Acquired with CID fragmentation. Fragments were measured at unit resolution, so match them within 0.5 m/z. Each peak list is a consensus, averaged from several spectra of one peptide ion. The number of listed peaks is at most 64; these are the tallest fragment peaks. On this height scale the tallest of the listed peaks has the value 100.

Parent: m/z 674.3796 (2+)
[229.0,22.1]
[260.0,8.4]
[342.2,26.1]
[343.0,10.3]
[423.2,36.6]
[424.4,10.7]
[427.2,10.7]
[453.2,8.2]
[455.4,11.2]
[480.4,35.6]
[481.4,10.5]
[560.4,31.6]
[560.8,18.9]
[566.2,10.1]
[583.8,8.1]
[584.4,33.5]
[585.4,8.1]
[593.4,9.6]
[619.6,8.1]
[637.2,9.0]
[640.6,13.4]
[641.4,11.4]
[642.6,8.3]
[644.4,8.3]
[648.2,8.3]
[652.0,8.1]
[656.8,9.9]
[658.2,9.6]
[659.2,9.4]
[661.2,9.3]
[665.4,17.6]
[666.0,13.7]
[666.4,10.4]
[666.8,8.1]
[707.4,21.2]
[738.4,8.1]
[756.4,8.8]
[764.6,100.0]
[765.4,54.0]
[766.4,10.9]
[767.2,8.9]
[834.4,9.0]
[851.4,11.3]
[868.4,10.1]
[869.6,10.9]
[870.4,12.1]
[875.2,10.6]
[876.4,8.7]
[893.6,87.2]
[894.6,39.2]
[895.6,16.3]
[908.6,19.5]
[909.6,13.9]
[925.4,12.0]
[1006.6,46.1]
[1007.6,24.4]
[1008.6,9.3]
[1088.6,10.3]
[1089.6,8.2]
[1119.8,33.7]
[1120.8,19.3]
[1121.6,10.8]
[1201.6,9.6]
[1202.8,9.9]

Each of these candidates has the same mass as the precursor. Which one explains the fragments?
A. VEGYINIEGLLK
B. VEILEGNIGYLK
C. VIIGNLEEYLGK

Pick B, VEILEGNIGYLK. b and y ion matches: 6 for A, 19 for B and 5 for C.

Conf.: almost certain, 99%
Peak annotations: y7+ 764.6, y8+ 893.6, y7+ isotope 765.4, y9+ 1006.6, y8+ isotope 894.6, y3+ 423.2, y4+ 480.4, y10+ 1119.8, b5+ 584.4, y10++ 560.4, b3+ 342.2, y9+ isotope 1007.6, b2+ 229.0, y6+ 707.4, b9-NH3+ 908.6, y10+ isotope 1120.8, p-H2O++ 665.4, b9-NH3+ isotope 909.6, b9+ 925.4, b8-NH3+ 851.4, b4+ 455.4, y3+ isotope 424.4, y4+ isotope 481.4, b10+ 1088.6, b8+ 868.4, b11+ 1201.6, y5+ 593.4, b10+ isotope 1089.6, b7-NH3+ 738.4, b5+ isotope 585.4